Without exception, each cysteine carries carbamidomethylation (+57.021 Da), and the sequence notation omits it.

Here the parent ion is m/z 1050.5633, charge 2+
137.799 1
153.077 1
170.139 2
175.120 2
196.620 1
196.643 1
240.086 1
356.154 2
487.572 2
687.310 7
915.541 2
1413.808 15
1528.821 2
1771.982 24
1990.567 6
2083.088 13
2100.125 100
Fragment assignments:
175.12 y_1 +R
1413.81 y_12
1528.82 y_13 +D
1771.98 y_15 +SR
687.31 b_6
2100.13 precursor
Best match: NVDSRDPVQLNLLYVQAR
Assignment confidence: uncertain, 60%
Alternative assignments: another sequence or form - uncertain, 40%

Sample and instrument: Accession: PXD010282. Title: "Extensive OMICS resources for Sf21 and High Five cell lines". The study covers Spodoptera frugiperda and Trichoplusia ni. Digested with trypsin. Fragment peaks have been charge-reduced to 1+ wherever their charge could be determined.